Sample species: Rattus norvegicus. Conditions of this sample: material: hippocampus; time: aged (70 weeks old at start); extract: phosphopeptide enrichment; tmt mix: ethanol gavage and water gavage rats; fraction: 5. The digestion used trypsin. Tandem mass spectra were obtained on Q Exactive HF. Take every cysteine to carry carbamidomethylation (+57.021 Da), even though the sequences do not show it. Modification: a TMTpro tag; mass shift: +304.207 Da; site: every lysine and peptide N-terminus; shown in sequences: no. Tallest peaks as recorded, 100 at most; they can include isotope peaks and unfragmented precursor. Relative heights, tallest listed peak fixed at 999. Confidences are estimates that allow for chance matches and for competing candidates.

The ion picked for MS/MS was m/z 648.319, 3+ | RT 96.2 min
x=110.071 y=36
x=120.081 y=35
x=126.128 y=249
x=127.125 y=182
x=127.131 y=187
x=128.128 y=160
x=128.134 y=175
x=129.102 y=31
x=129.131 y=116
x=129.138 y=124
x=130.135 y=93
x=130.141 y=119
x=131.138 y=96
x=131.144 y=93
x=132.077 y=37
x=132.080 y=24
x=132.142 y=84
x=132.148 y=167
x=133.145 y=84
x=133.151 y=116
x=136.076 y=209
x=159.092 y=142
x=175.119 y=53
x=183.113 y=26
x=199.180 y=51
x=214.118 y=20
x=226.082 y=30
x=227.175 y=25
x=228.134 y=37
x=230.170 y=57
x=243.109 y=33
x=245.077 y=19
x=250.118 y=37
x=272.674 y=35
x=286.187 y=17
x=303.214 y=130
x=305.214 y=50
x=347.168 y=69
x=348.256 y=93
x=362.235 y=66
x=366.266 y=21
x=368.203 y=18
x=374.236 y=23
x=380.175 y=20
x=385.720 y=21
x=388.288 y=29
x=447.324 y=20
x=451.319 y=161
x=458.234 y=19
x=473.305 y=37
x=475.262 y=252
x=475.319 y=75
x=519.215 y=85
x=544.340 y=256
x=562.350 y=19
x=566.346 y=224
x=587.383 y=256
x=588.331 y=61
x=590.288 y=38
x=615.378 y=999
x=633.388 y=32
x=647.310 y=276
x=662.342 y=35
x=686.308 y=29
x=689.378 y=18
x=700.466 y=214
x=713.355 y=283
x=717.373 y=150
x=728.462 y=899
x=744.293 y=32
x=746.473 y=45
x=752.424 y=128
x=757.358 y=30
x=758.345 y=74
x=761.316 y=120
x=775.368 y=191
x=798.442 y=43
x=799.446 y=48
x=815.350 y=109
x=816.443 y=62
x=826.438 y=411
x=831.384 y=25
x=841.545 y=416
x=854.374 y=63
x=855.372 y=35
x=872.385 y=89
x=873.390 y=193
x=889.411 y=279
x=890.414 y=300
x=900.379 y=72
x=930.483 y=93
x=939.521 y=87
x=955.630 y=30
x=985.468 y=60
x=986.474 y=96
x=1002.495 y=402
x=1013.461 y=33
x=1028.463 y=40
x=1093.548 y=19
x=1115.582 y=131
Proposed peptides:
1) S(ph)VDEVNYWDK, 0.99
Formula: C72[13C]14H130N15[15N]4O29P; Calculated monoisotopic mass: 1941.9371 Da; Share of listed intensity explained: 30%; Bonds covered: 6 of 9; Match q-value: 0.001; From protein: 2-oxoisovalerate dehydrogenase subunit alpha, mitochondrial (Bckdha, P11960); Protein positions: 343-352; Measured neutral mass: 1941.935 Da
Assigned peaks: y1 +K (451.319); y2 +D (566.346); y3 +W (752.424); b3 +S(ph)VD (686.308); b4 +E (815.350); b6 +VN (1028.463); y3-NH3++ (368.203); b2-H3PO4 (473.305); b3-H3PO4 (588.331); b4-H3PO4 (717.373); b5-H3PO4 (816.443); b6-H3PO4 (930.483); b7-H3PO4 (1093.548); imm Y (136.076); imm W (159.092); tag ion (305.214); reporter ion (126.128); reporter ion (127.125); reporter ion (127.131); reporter ion (128.128); reporter ion (128.134); reporter ion (129.131); reporter ion (129.138); reporter ion (130.135); reporter ion (130.141); reporter ion (131.138); reporter ion (131.144); reporter ion (132.142); reporter ion (132.148); reporter ion (133.145); reporter ion (133.151)